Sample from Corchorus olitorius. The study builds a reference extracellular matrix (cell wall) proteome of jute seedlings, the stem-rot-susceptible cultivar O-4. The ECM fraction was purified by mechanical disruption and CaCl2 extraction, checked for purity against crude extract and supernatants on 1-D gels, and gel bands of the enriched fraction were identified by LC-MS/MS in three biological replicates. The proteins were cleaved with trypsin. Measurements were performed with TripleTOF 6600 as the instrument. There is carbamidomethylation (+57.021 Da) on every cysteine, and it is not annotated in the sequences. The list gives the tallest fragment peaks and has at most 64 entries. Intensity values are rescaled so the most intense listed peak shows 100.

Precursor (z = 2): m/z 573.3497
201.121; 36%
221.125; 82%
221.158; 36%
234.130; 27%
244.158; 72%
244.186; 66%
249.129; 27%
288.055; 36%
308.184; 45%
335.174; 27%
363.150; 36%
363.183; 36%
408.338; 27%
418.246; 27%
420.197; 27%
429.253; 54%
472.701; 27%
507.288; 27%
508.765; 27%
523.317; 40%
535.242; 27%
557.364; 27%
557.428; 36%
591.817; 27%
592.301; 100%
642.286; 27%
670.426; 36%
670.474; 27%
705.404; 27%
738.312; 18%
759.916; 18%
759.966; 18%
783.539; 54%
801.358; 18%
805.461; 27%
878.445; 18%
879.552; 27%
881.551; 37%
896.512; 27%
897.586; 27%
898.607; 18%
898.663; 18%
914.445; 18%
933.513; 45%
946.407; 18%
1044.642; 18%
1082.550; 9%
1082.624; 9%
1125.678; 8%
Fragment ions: 244.158 y2; 557.364 y5; 670.426 y6; 783.539 y7; 897.586 y8; 1044.642 y9; 249.129 b2; 879.552 y8-H2O; 221.125 a2; 335.174 a3
Assignment: TFNLLSLLPK (0.99)
Calculated mass: 1144.6856 Da | Cleavages seen: 6 of 9 | Protein: 5-methyltetrahydropteroyltriglutamate--homocysteine S-methyltransferase (COLO4_28609, A0A1R3HJE1) | Protein's organism: Corchorus olitorius